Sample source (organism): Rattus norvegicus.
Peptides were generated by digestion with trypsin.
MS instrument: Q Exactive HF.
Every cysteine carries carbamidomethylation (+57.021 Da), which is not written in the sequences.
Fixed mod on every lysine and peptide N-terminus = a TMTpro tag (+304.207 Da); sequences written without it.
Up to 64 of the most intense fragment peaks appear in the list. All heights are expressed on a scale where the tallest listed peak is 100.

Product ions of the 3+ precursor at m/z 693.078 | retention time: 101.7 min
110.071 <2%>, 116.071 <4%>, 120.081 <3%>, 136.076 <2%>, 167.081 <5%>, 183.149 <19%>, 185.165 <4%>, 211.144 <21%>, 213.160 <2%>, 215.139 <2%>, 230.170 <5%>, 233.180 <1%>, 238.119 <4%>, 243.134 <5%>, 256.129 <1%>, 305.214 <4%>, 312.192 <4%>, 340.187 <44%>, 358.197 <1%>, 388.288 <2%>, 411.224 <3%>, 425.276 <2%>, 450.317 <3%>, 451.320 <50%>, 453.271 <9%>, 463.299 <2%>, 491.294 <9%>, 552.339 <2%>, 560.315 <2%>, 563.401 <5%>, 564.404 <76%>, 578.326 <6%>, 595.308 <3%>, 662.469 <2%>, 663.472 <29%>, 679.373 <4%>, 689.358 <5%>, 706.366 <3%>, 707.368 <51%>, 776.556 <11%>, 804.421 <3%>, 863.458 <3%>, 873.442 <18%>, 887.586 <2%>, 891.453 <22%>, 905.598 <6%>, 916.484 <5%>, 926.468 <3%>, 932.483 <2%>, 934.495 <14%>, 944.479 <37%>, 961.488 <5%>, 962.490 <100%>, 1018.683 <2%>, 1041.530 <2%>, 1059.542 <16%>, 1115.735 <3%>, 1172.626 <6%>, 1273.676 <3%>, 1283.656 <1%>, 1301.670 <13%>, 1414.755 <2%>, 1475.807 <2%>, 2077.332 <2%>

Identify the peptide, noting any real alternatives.
WSEPSAPLELVIK, near certain, 99%

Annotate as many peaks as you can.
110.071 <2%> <n/a>, 116.071 <4%> <n/a>, 120.081 <3%> <n/a>, 136.076 <2%> <n/a>, 167.081 <5%> <n/a>, 183.149 <19%> <int(PL-CO)>, 185.165 <4%> <int(LV-CO)>, 211.144 <21%> <int(PL)>, 213.160 <2%> <int(LV)>, 215.139 <2%> <int(LE-CO)>, 230.170 <5%> <n/a>, 233.180 <1%> <n/a>, 238.119 <4%> <int(PSA-H2O)>, 243.134 <5%> <int(LE)>, 256.129 <1%> <int(PSA)>, 305.214 <4%> <whole tag>, 312.192 <4%> <n/a>, 340.187 <44%> <int(PLE)>, 358.197 <1%> <n/a>, 388.288 <2%> <n/a>, 411.224 <3%> <int(APLE)>, 425.276 <2%> <n/a>, 450.317 <3%> <n/a>, 451.320 <50%> <y(1)>, 453.271 <9%> <int(PLEL)>, 463.299 <2%> <a(1)>, 491.294 <9%> <b(1)>, 552.339 <2%> <int(PLELV)>, 560.315 <2%> <b(2)-H2O>, 563.401 <5%> <n/a>, 564.404 <76%> <y(2)>, 578.326 <6%> <b(2)>, 595.308 <3%> <int(PSAPLE)>, 662.469 <2%> <n/a>, 663.472 <29%> <y(3)>, 679.373 <4%> <a(3)>, 689.358 <5%> <b(3)-H2O>, 706.366 <3%> <n/a>, 707.368 <51%> <b(3)>, 776.556 <11%> <y(4)>, 804.421 <3%> <b(4)>, 863.458 <3%> <a(5)>, 873.442 <18%> <b(5)-H2O>, 887.586 <2%> <y(5)-H2O>, 891.453 <22%> <b(5)>, 905.598 <6%> <y(5)>, 916.484 <5%> <n/a>, 926.468 <3%> <n/a>, 932.483 <2%> <n/a>, 934.495 <14%> <a(6)>, 944.479 <37%> <b(6)-H2O>, 961.488 <5%> <n/a>, 962.490 <100%> <b(6)>, 1018.683 <2%> <y(6)>, 1041.530 <2%> <b(7)-H2O>, 1059.542 <16%> <b(7)>, 1115.735 <3%> <y(7)>, 1172.626 <6%> <b(8)>, 1273.676 <3%> <a(9)>, 1283.656 <1%> <b(9)-H2O>, 1301.670 <13%> <b(9)>, 1414.755 <2%> <b(10)>, 1475.807 <2%> <n/a>, 2077.332 <2%> <n/a>

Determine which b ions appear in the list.
b1, b2, b3, b4, b5, b6, b7, b8, b9 and b10.

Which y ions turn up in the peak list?
y1, y2, y3, y4, y5, y6 and y7.

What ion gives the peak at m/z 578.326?
m/z 578.326 represents b(2), namely the first 2 residues (WS), charge 1+.